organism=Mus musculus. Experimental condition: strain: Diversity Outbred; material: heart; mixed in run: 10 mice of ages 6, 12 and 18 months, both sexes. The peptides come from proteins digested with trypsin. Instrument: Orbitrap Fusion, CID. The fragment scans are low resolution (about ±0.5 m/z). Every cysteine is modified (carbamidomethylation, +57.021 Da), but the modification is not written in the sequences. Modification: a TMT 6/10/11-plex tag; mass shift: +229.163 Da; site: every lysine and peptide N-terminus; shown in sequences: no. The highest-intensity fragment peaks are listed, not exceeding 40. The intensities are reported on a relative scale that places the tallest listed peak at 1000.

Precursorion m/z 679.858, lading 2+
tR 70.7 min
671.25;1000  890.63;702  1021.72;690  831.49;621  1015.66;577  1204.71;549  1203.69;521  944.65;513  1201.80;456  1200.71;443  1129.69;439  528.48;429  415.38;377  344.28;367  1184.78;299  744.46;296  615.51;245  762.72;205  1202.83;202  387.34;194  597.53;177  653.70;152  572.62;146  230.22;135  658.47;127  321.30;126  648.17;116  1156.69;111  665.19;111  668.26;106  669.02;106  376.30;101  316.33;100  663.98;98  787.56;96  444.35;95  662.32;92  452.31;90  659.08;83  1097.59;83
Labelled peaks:
a1: 316.33
y2-NH3: 321.30
b1: 344.28
a2: 387.34
b2: 415.38
y3-NH3: 452.31
b3: 528.48
b4-H2O or y4: 597.53
b4: 615.51
precursor-H2O 2+: 671.25
y5: 744.46
b5: 762.72
y6: 831.49
b6: 890.63
y7: 944.65
y8: 1015.66
b7: 1021.72
a8: 1156.69
b8: 1184.78
ID: NAISFQMYR (confidence 0.99)
Mods: only the fixed ones
Formula: C58[13C]4H96N15[15N]O16S
Theoretical neutral mass: 1357.7015 Da
Share of listed intensity explained: 63%
Bond coverage: 8 of 8
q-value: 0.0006
Measured neutral mass: 1357.701 Da
Residues whose order the peaks leave open: none